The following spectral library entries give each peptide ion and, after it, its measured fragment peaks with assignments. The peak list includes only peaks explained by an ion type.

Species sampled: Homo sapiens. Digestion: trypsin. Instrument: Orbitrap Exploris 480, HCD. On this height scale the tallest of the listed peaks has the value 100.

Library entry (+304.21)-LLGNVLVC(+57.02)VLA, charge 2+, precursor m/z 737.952
	172.07 [4] GN internal
	185.16 [9] VL-CO internal
	203.14 [7] y2
	213.16 [7] VL internal
	232.11 [24] VC(+57.02)-CO internal
	260.11 [21] VC(+57.02) internal
	285.15 [2] LGN internal
	305.21 [2] tag ion
	359.17 [3] VC(+57.02)V internal
	373.19 [5] LVC(+57.02) internal
	390.30 [3] a1
	418.30 [15] b1
	531.38 [14] b2
	588.40 [9] b3
	674.45 [3] a4
	702.45 [100] b4
	773.52 [10] a5
	801.51 [100] b5
	886.60 [2] a6
	897.57 [1] b6-NH3
	914.60 [37] b6
	985.67 [1] a7
	986.67 [1] a7 iso1
	1013.67 [14] b7
	1014.67 [17] b7 iso1
	1173.70 [2] b8
Match probability: 99%

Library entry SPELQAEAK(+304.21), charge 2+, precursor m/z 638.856
	157.10 [62] a2
	185.09 [69] b2
	296.12 [25] b3-H2O
	305.21 [78] tag ion
	314.13 [100] b3
	451.32 [84] y1
	522.36 [60] y2
	651.40 [27] y3
	722.44 [52] y4
	833.47 [14] y5-NH3
	850.49 [13] y5
Match probability: 99%

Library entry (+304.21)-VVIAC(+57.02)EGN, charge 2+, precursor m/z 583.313
	173.06 [32] y2-NH3
	190.08 [14] y2
	301.11 [5] y3-H2O
	305.21 [15] tag ion
	347.10 [7] C(+57.02)EG internal
	376.29 [15] a1
	404.28 [58] b1
	475.35 [5] a2
	503.35 [100] b2
	588.44 [7] a3
	616.43 [77] b3
	687.47 [52] b4
	819.51 [7] a5
	847.50 [10] b5
Match probability: 98%

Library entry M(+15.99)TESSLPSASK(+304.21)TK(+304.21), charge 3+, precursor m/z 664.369
	185.09 [27] b2-CH4SO
	213.09 [6] TE-H2O internal
	221.09 [27] a2
	231.08 [23] b2-H2O
	231.10 [7] TE internal
	249.09 [100] b2
	305.21 [17] tag ion
	314.13 [8] b3-CH4SO
	360.12 [10] b3-H2O
	378.13 [36] b3
	447.15 [11] b4-H2O
	451.32 [27] y1
	465.16 [11] b4
	492.84 [9] y3++
	534.18 [11] b5-H2O
	536.35 [26] y4++
	552.37 [27] y2
	571.87 [26] y5++
	615.39 [35] y6++
	654.91 [11] y7-H2O++
	720.46 [23] y8++
	763.97 [12] y9++
	775.46 [10] PSASK(+304.21) internal
	807.49 [20] y10++
	872.01 [8] y11++
	1326.82 [13] y7
Match probability: 99%